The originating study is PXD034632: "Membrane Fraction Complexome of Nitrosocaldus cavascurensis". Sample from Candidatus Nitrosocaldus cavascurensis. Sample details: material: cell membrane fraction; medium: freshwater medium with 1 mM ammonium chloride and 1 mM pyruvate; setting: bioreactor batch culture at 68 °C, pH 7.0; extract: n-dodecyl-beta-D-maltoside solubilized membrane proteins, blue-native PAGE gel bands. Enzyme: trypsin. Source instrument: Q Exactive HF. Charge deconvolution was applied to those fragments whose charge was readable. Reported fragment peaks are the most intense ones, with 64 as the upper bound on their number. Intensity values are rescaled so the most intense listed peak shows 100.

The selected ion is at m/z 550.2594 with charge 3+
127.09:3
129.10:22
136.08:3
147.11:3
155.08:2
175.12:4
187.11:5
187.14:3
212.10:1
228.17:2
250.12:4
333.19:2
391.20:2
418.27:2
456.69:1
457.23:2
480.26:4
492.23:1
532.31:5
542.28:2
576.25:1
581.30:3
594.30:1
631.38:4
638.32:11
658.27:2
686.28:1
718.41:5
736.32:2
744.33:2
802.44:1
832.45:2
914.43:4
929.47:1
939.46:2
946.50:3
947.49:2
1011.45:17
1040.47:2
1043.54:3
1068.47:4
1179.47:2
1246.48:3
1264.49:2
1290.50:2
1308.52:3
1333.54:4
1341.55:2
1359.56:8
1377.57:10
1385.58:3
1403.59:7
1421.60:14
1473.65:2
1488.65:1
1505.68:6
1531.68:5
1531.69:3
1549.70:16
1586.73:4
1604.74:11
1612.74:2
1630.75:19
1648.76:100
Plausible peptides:
- VKIEYAGPDGTFGTR plus a calcium ion in place of two protons (+37.947 Da), site not determined 0.90
Measured neutral mass: 1647.756 Da
Annotated peaks:
immonium Y: 136.08
y1: 175.12
b2: 228.17
y3: 333.19
y4: 480.26
b11-H2O++: 576.25
y5: 581.30
y6: 638.32
y7-NH3: 736.32
b9: 1011.45
a10: 1040.47
b10: 1068.47
y12-H2O: 1290.50
y12: 1308.52
y13-H2O: 1403.59
y13: 1421.60
y14-H2O: 1531.69
y14: 1549.70
precursor: 1648.76